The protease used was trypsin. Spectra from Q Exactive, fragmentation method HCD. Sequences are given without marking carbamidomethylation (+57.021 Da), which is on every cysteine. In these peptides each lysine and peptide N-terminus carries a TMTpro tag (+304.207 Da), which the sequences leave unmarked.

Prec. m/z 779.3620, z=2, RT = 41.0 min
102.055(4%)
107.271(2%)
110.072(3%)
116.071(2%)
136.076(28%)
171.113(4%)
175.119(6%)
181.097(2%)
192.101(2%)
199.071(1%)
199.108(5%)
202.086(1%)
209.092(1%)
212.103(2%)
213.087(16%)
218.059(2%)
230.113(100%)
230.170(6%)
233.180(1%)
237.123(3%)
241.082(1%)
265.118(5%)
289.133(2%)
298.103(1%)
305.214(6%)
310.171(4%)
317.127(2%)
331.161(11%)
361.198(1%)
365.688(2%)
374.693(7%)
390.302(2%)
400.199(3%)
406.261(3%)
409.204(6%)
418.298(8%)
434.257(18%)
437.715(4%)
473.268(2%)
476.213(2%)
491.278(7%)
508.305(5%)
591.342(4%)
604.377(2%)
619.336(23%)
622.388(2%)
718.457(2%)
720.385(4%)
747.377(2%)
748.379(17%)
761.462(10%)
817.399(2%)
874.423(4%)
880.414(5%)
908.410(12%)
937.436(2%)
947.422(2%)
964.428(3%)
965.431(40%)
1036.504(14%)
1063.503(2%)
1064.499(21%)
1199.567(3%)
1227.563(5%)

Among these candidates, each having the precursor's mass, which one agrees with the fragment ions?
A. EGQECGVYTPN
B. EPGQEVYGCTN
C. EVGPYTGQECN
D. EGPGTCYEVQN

Answer: A

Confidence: very strong, 99%
Fragment matches: 102.055 imm. E | 136.076 imm. Y | 171.113 TP-CO internal | 181.097 TP-H2O internal | 199.108 TP internal | 212.103 y2-H2O | 213.087 y2-NH3 | 218.059 CG internal | 230.113 y2 | 237.123 YT-CO internal | 265.118 YT internal | 305.214 intact tag | 317.127 CGV internal | 331.161 y3 | 406.261 a1 | 434.257 b1 | 473.268 b2-H2O | 476.213 y4-H2O | 491.278 b2 | 591.342 a3 | 619.336 b3 | 720.385 a4 | 748.379 b4 | 880.414 a5 | 908.410 b5 | 937.436 a6 | 947.422 b6-H2O | 965.431 b6 | 1036.504 a7 | 1064.499 b7 | 1199.567 a8 | 1227.563 b8